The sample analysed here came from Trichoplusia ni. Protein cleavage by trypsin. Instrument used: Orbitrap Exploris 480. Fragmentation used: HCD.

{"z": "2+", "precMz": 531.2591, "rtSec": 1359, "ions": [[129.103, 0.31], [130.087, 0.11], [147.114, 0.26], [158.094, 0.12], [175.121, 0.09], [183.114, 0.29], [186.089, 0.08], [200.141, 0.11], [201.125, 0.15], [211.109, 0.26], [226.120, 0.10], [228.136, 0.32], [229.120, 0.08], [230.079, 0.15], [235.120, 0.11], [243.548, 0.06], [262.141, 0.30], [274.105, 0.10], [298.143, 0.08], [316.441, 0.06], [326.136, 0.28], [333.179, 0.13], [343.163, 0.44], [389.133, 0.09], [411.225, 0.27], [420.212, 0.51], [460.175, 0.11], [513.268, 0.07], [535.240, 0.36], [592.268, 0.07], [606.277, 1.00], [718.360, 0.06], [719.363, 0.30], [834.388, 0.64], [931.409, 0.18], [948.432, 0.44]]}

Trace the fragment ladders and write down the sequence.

The precursor has m/z 531.2591 and charge 2+, which gives a neutral mass of 1060.504 Da.

y series, C-terminal residue first, counted from water plus a proton (19.018):
y1 147.114: +128.096 = K
y2 262.141: +115.027 = D
y3 333.179: +71.038 = A
y4 420.212: +87.033 = S
y5 535.240: +115.028 = D
y6 606.277: +71.037 = A
y7 719.363: +113.086 = L/I
y8 834.388: +115.025 = D
y9 948.432: +114.044 = N
Intact peptide (MH+) less the final y ion: 113.08 = L/I

b series, read from the N-terminus, starting from a proton (1.007):
b2 228.136: +227.129 = a gap consistent with A + R, or L/I + N, or Q + V
b3 343.163: +115.027 = D

Sequence matched: LNDLADSADK (theoretical mass 1060.504 Da). Note that the steps do not separate L from I.

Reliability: 99%
Marked peaks: y1-H2O at 129.103, y1-NH3 at 130.087, y1 at 147.114, a2 at 200.141, int. DL-CO at 201.125, b2-NH3 at 211.109, b2 at 228.136, int. DL at 229.120, int. ND at 230.079, y2 at 262.141, int. ADS at 274.105, b3-NH3 at 326.136, y3 at 333.179, b3 at 343.163, int. DSAD at 389.133, y4 at 420.212, y5 at 535.240, y6 at 606.277, y7 at 719.363, y8 at 834.388, y9-NH3 at 931.409, y9 at 948.432